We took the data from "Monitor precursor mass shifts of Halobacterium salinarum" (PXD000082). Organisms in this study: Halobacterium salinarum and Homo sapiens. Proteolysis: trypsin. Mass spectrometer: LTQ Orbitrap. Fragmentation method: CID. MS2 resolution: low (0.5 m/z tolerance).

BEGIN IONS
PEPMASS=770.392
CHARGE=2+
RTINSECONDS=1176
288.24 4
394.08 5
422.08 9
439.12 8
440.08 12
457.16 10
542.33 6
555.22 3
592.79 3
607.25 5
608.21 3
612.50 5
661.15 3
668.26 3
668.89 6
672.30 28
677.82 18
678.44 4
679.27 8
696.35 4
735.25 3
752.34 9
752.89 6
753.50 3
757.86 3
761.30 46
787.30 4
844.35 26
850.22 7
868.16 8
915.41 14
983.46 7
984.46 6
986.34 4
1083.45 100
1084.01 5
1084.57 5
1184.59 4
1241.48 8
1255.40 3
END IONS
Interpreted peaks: 288.24: y2 +IR, 672.30: y6, 787.30: y7 +D, 844.35: y8 +G, 915.41: y9 +A, 986.34: y10 +A, 1083.45: y11 +P, 542.33: y11^2+, 1184.59: y12 +T, 592.79: y12^2+, 1241.48: y13 +G, 677.82: y14^2+ +L, 457.16: b5, 696.35: b8 +PAA, 868.16: b10 +GD, 439.12: b5-H2O, 440.08: b5-NH3, 607.25: b7-H2O, 679.27: b8-NH3, 735.25: b9-H2O, 668.26: a8, 761.30: prec-H2O^2+
Candidate sequences:
* ANLGTPAAGDPTGEIR [0.99]
Molecular formula: C64H106N20O24 | Cleavages seen: 10 of 15 | Protein: Phosphoglucomutase/phospho-mannomutase (pmm, Q9HN30) | Residues: 132-147 | Residues whose order the peaks leave open: A1-N2, P11-E14, I15-R16